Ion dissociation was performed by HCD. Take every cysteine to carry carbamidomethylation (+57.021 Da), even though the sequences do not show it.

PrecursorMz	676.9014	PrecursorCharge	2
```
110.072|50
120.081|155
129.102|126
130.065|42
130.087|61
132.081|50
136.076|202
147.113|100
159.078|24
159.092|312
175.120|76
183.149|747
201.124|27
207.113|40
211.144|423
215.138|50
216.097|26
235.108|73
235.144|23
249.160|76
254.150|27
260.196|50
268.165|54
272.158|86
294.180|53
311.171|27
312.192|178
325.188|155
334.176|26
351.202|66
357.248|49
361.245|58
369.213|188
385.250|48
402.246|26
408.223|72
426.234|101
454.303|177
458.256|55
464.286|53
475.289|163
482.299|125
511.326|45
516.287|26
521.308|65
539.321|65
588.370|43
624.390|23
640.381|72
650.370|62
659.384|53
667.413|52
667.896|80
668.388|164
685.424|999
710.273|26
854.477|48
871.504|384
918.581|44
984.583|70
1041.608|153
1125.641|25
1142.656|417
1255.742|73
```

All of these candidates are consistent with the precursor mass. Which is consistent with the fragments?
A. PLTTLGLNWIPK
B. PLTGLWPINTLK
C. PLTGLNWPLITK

Option B. For the b and y ions, the match counts are 8 for A, 16 for B and 12 for C.

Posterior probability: 99%
Marked peaks:
147.113: y1 +K
260.196: y2 +L
361.245: y3 +T
475.289: y4 +N
588.370: y5 +I
685.424: y6 +P
871.504: y7 +W
984.583: y8 +L
1041.608: y9 +G
521.308: y9^2
1142.656: y10 +T
1255.742: y11 +L
211.144: b2 +PL
312.192: b3 +T
369.213: b4 +G
482.299: b5 +L
129.102: y1-18
130.087: y1-17
458.256: y4-17
667.413: y6-18
854.477: y7-17
294.180: b3-18
351.202: b4-18
464.286: b5-18
650.370: b6-18
183.149: a2
454.303: a5
667.896: p-18^2
159.078: int. TG
215.138: int. LT
216.097: int. NT
254.150: int. LTG-18
272.158: int. LTG
325.188: int. PIN
426.234: int. PINT
539.321: int. PINTL
159.092: immonium W